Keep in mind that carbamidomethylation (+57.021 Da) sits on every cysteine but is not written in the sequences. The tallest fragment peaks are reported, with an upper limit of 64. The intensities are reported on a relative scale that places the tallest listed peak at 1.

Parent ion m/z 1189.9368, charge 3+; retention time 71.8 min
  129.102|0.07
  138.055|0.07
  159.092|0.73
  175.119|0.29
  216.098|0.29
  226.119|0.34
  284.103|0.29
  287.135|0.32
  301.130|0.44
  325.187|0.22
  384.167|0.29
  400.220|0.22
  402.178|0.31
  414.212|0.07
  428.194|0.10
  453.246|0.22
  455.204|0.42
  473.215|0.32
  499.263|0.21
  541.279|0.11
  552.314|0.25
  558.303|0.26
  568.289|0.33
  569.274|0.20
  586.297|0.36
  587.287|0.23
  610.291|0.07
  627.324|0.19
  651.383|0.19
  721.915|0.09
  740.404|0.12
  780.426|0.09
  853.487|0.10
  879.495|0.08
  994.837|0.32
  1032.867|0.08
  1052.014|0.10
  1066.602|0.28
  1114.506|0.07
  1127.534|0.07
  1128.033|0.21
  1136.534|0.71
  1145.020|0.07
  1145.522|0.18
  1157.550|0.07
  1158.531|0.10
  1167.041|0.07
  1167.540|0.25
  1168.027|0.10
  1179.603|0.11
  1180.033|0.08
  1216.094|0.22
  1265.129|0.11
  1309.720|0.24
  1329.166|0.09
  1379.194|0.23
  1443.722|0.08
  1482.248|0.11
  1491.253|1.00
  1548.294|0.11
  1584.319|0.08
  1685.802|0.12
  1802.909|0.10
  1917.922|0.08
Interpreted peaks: 499.26 = y5+, 627.32 = y6+, 740.40 = y7+, 853.49 = y8+, 1066.60 = y10+, 1309.72 = y12+, 1802.91 = y17+, 1917.92 = y18+, 1052.01 = y20++, 1265.13 = y24++, 1329.17 = y25++, 1491.25 = y28++, 301.13 = b2+, 402.18 = b3+, 473.22 = b4+, 586.30 = b5+, 129.10 = y1-H2O+, 610.29 = y6-NH3+, 1157.55 = y22-NH3++, 1482.25 = y28-H2O++, 284.10 = b2-NH3+, 384.17 = b3-H2O+, 455.20 = b4-H2O+, 568.29 = b5-H2O+, 569.27 = b5-NH3+, 558.30 = a5+, 216.10 = int(NT), 226.12 = int(PQ), 287.14 = int(NTA), 325.19 = int(PQV), 400.22 = int(NTAL), 453.25 = int(PQVQ), 552.31 = int(PQVQV), 651.38 = int(PQVQVV), 159.09 = immonium W
Likeliest peptide: WNTALPQVQVVEVGQDGGTYDKDNVLIQHSGAK selected as M+1
Conf.: probable
Modified residues: none
Calculated mass: 3565.7801 Da
Intensity explained: 67%
Backbone bonds with an ion: 15 of 32
Protein: Rho guanine nucleotide exchange factor 10-like protein (ARHGEF10L, Q9HCE6)
Neutral mass: 3566.789 Da (M+1 peak)
Residues the ladder does not order: W1-N2, P6-V8, V10-V13, G14-Q15, G17-D21, K22-D23, N24-V25, H29-K33

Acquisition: Material from Homo sapiens was analysed. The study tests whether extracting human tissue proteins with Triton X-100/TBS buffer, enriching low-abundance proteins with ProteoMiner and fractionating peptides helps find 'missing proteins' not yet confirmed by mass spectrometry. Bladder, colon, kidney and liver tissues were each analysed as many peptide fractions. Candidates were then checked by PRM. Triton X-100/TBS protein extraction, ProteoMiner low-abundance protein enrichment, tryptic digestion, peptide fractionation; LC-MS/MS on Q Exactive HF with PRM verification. Experimental condition: material: kidney tissue; method: LC-MS/MS, Q Exactive HF. Digested with trypsin. Method used for fragmentation: HCD.